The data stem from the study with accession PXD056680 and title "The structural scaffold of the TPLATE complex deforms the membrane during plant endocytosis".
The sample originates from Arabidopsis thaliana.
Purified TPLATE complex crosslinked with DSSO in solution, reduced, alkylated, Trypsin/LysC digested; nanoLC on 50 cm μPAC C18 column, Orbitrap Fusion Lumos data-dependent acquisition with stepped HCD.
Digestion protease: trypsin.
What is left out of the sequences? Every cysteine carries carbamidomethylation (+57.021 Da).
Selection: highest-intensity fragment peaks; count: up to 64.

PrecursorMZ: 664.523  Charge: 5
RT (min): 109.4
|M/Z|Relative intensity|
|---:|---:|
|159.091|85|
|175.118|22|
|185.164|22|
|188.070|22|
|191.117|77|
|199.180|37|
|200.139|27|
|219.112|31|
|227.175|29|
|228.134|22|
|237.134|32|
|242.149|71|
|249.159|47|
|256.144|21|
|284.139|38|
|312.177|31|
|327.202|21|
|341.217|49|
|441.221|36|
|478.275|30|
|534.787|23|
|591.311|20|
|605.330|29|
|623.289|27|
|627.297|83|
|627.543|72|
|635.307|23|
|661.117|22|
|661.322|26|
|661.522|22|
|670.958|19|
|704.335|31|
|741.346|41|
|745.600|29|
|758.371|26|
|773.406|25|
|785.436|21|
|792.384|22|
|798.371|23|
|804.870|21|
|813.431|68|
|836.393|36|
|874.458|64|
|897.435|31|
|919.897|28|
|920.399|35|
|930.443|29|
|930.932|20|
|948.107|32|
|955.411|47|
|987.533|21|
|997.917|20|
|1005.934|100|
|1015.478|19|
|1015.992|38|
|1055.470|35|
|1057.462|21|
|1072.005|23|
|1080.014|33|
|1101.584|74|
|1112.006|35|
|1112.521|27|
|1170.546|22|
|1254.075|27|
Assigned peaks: no ion series assigned
Suggested sequence: unknown
Neutral mass: 3317.579 Da